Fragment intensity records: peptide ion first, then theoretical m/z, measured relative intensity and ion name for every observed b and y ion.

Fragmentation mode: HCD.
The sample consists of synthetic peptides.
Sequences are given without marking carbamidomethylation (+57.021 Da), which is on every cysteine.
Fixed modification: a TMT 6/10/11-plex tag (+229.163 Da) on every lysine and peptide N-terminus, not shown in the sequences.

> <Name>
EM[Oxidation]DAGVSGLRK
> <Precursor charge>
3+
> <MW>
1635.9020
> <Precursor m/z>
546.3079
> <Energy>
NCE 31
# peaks
351.745 7 [y4^2], 359.213 9 [b1], 376.276 10 [y1]
395.261 2 [y5^2], 473.306 3 [y7^2], 508.824 100 [y8^2]
566.338 9 [y9^2], 621.275 27 [b3], 631.324 3 [b10^2]
639.856 5 [y10^2], 692.312 2 [b4], 749.334 12 [b5]
789.514 1 [y5], 848.402 7 [b6], 935.434 1 [b7]
992.456 3 [b8]

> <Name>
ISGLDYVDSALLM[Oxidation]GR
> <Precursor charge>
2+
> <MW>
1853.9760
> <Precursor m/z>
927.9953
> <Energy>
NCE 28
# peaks
175.119 10 [y1], 343.254 85 [b1], 379.176 7 [y3]
430.286 29 [b2], 487.308 12 [b3], 492.260 7 [y4]
600.392 20 [b4], 605.344 3 [y5], 676.381 3 [y6]
715.419 100 [b5], 763.413 81 [y7], 878.482 20 [b6]
977.551 12 [b7], 1092.578 51 [b8], 1140.572 25 [y10]
1179.609 3 [b9], 1250.647 5 [b10], 1255.599 3 [y11]
1363.731 5 [b11], 1425.704 3 [y13], 1476.815 3 [b12]
1512.736 7 [y14]

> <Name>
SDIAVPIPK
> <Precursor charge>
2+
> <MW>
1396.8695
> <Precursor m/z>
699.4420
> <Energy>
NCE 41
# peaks
317.202 7 [b1], 376.276 7 [y1], 432.229 45 [b2]
473.328 100 [y2], 545.313 24 [b3], 586.413 3 [y3]
616.350 58 [b4], 683.465 22 [y4], 715.419 31 [b5]
782.534 2 [y5], 812.472 4 [b6], 853.571 1 [y6]
925.556 4 [b7]

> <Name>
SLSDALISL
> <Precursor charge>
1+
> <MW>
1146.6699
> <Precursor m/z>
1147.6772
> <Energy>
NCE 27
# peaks
317.202 4 [b1], 430.286 11 [b2], 517.318 7 [b3]
632.345 46 [b4], 703.382 34 [b5], 816.466 80 [b6]
929.551 100 [b7], 1016.583 26 [b8]

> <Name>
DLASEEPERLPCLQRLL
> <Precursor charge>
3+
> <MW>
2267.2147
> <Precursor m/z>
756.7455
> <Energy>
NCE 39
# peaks
245.186 12 [y2], 345.197 100 [b1], 458.281 55 [b2]
529.318 62 [b3], 616.350 53 [b4], 628.820 39 [b9^2]
685.362 13 [b10^2], 697.900 95 [y11^2], 745.393 83 [b5]
762.422 42 [y12^2], 802.460 20 [y6], 813.903 28 [b12^2]
870.459 25 [y14^2], 874.436 100 [b6], 899.513 97 [y7]
905.978 17 [y15^2], 934.475 20 [b14^2], 962.520 30 [y16^2]
1012.597 29 [y8]

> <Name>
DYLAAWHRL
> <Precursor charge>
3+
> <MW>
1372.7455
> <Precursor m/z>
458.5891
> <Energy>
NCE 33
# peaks
132.102 2 [y1], 213.135 9 [y3^2], 288.203 11 [y2]
306.174 14 [y4^2], 341.693 11 [y5^2], 345.197 24 [b1]
377.211 6 [y6^2], 425.262 63 [y3], 508.260 100 [b2]
611.341 57 [y4], 621.345 75 [b3], 682.378 45 [y5]
692.382 55 [b4], 753.415 29 [y6], 763.419 24 [b5]

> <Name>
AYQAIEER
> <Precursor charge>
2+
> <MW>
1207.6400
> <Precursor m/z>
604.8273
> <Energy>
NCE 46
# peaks
175.119 100 [y1], 301.207 45 [b1], 304.162 31 [y2]
433.204 7 [y3], 464.271 40 [b2], 546.288 5 [y4]
592.329 76 [b3], 617.325 9 [y5], 663.366 53 [b4]
745.384 2 [y6], 776.450 6 [b5], 905.493 3 [b6]
908.447 5 [y7]

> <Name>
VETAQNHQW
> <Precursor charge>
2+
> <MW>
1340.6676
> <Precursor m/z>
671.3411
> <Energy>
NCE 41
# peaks
205.097 7 [y1], 329.239 28 [b1], 333.156 3 [y2]
458.281 50 [b2], 470.215 6 [y3], 505.267 19 [b7^2]
507.225 2 [y8^2], 559.329 68 [b3], 569.296 3 [b8^2]
630.366 79 [b4], 758.425 100 [b5], 872.468 93 [b6]
1009.526 2 [b7]

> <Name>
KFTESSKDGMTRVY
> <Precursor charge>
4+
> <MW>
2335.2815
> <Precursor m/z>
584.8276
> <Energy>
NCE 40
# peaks
182.081 12 [y1], 281.150 4 [y2], 294.218 18 [b1^2]
367.752 11 [b2^2], 418.276 14 [b3^2], 437.251 4 [y3]
482.797 21 [b4^2], 499.308 9 [b7^3], 526.313 11 [b5^2]
537.650 57 [b8^3], 538.298 13 [y4], 556.657 34 [b9^3]
569.829 7 [b6^2], 587.428 5 [b1], 599.826 3 [y8^2]
600.337 25 [b10^3], 634.020 22 [b11^3], 643.342 6 [y9^2]
669.339 4 [y5], 686.858 16 [y10^2], 726.360 100 [y6]
751.380 9 [y11^2], 801.903 6 [y12^2], 834.482 3 [b9^2]
841.387 15 [y7], 875.438 12 [y13^2], 950.526 3 [b11^2]

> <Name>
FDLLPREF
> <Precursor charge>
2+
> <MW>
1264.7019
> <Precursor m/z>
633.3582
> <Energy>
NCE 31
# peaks
166.086 7 [y1], 377.239 12 [b1], 486.297 33 [b6^2]
492.266 94 [b2], 548.283 22 [y4], 550.819 12 [b7^2]
605.350 50 [b3], 661.367 11 [y5], 718.434 85 [b4]
774.451 100 [y6], 815.486 5 [b5], 889.478 25 [y7]

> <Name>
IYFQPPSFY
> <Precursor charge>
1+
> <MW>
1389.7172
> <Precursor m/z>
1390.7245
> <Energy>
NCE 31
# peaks
329.150 3 [y2], 343.254 24 [b1], 506.318 36 [b2]
513.234 10 [y4], 610.287 77 [y5], 653.386 55 [b3]
781.445 100 [b4], 878.497 4 [b5], 1062.582 3 [b7]
1209.651 2 [b8]

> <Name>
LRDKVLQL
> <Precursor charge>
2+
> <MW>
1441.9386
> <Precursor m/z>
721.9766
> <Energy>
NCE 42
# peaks
132.102 12 [y1], 343.254 100 [b1], 486.324 26 [b4^2]
499.355 26 [b2], 535.858 29 [b5^2], 592.400 66 [b6^2]
614.382 58 [b3], 656.429 43 [b7^2], 829.571 33 [y5]